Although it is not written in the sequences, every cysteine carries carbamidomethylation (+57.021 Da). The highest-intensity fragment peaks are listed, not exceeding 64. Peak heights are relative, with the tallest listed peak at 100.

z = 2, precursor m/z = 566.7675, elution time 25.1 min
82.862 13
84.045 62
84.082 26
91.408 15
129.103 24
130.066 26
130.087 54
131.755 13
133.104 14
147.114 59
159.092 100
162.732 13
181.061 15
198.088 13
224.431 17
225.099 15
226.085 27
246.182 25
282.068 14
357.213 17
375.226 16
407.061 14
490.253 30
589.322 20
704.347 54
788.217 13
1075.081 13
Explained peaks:
147.114 → y1 +K
246.182 → y2 +V
375.226 → y3 +E
490.253 → y4 +D
589.322 → y5 +V
704.347 → y6 +D
129.103 → y1-H2O
130.087 → y1-NH3
357.213 → y3-H2O
225.099 → b2-H2O
226.085 → b2-NH3
84.045 → immonium E-H2O
84.082 → immonium K-NH3
159.092 → immonium W
Proposed peptide: QNWDVDEVK
Estimated confidence: very high, 99%
Other candidates: none in contention
Modified residues: none
Chemical formula: C49H73N13O18
Intensity explained: 73%
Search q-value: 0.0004
From protein: Xaa-Pro aminopeptidase (SMACR_04549, A0A8S8ZHE1)
Protein positions: 143-151
Observed mass: 1131.520 Da

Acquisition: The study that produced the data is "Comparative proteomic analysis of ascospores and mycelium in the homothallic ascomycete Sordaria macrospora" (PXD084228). Organism(s): Sordaria macrospora. Sample conditions: genotype: wild type; medium: SWG medium. Proteins were proteolysed with trypsin. Fragmentation was carried out by HCD, with Q Exactive HF as the instrument.